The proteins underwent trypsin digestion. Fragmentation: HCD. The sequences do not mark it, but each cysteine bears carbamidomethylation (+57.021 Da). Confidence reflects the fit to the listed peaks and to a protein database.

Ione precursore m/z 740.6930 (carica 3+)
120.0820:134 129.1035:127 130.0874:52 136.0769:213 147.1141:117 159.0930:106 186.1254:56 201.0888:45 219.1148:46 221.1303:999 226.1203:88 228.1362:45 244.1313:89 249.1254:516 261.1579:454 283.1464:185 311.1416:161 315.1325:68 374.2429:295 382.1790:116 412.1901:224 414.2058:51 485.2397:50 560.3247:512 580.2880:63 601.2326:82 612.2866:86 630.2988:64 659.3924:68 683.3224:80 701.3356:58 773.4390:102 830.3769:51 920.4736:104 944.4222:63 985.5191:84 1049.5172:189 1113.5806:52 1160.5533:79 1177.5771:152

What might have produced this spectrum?
- TFYFAAENVQEM[Oxidation]NVWLNK	very high

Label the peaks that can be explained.
120.0820 Imm-F | 129.1035 y1-H2O | 130.0874 y1-NH3 | 136.0769 Imm-Y | 147.1141 y1 | 159.0930 Imm-W | 201.0888 int(AE) | 219.1148 int(FA) | 221.1303 a2 | 228.1362 int(VQ) | 244.1313 y2-NH3 | 249.1254 b2 | 261.1579 y2 | 283.1464 int(FY-CO) | 311.1416 int(FY) | 315.1325 int(AEN) | 374.2429 y3 | 382.1790 int(YFA) | 412.1901 b3 | 560.3247 y4 | 580.2880 y9-H2O^2+ | 612.2866 b5-H2O | 630.2988 b5 | 659.3924 y5 | 683.3224 b6-H2O | 701.3356 b6 | 773.4390 y6 | 830.3769 b7 | 920.4736 y7 | 944.4222 b8 | 985.5191 y8-CH4SO | 1049.5172 y8 | 1113.5806 y9-CH4SO | 1160.5533 y9-NH3 | 1177.5771 y9

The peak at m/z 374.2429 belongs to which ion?
The annotation at m/z 374.2429 is y3, which stands for the last 3 residues (LNK), charge 1+.

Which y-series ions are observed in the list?
y1, y2, y3, y4, y5, y6, y7, y8 and y9.

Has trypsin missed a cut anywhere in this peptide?
There are none.